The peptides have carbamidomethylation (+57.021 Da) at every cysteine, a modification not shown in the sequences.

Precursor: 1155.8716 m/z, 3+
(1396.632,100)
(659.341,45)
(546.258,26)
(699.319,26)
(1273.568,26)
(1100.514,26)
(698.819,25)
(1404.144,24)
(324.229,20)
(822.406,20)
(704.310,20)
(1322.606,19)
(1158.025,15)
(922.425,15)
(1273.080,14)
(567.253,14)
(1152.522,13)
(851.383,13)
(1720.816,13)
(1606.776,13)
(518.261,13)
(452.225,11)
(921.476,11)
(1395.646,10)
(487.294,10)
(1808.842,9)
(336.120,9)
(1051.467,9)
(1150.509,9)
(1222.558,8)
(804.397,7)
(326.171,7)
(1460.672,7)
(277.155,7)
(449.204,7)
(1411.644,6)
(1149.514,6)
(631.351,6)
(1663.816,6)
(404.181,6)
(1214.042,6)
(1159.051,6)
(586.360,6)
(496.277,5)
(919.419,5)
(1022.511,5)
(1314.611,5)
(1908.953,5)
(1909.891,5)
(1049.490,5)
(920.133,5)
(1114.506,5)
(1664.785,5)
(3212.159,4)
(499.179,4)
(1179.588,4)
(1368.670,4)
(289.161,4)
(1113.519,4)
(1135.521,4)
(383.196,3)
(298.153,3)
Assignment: YGDPLIYVTEN(deam)GFSTSGGPIPFTEAFHDYNR [95%]
Modifications: deamidation on N11
Theoretical neutral mass: 3464.5837 Da
Precursor error: +2.7 ppm
Explained intensity: 82%
Backbone bonds with an ion: 20 of 30
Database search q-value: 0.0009
Measured neutral mass: 3464.593 Da
Peak annotations:
y11+: 1396.63
b6+: 659.34
b5+: 546.26
y11++ iso1: 699.32
y20++: 1100.51
y11++: 698.82
y25++: 1404.14
int PLI: 324.23
b7+: 822.41
y5+: 704.31
y24++: 1322.61
y21++: 1158.03
y7+: 922.43
y23++: 1273.08
y4+: 567.25
y9+: 1152.52
y6+: 851.38
y15+: 1720.82
y13+: 1606.78
a5+: 518.26
y3+: 452.23
b8+: 921.48
y25-NH3++: 1395.65
int PLIY: 487.29
b3+: 336.12
y8+: 1051.47
y22++: 1222.56
b7-H2O+: 804.40
int DPL: 326.17
y26++: 1460.67
int IY: 277.16
int FTEA: 449.20
y21-NH3++: 1149.51
a6+: 631.35
y14+: 1663.82
y22-NH3++: 1214.04
int PLIYV: 586.36
b9+: 1022.51
y2+: 289.16
int GDPL: 383.20

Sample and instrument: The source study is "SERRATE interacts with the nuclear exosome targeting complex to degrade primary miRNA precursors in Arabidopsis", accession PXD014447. organism=Arabidopsis thaliana. For digestion, trypsin was used. Run on Q Exactive.